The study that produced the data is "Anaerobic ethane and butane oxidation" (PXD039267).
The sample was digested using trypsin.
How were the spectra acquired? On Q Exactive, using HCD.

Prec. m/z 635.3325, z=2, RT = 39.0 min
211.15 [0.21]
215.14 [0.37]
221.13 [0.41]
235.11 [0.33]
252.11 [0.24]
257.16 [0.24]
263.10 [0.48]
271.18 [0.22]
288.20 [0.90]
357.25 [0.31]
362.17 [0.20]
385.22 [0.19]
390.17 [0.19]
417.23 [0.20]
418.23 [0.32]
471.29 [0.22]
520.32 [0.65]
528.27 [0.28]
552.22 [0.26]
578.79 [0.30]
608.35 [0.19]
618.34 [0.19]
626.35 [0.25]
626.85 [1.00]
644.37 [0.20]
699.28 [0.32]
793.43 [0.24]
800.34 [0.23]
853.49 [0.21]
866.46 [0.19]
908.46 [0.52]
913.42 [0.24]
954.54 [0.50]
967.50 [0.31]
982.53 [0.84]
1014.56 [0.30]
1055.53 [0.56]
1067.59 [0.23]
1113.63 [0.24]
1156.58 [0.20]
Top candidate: ITFDANHNPIK (confidence 0.99)
Mods: none | Elemental formula: C57H88N16O17 | Calculated monoisotopic mass: 1268.6513 Da | Measured neutral mass: 1268.650 Da | Cleavage: one end was not made by the enzyme | Order taken from the database: A5-N6, P9-K11
Interpreted peaks: b2 = 215.14 | y3 = 357.25 | y4 = 471.29 | y9(2+) = 528.27 | y10(2+) = 578.79 | y5 = 608.35 | y7 = 793.43 | y8 = 908.46 | b8 = 913.42 | y9 = 1055.53 | y10 = 1156.58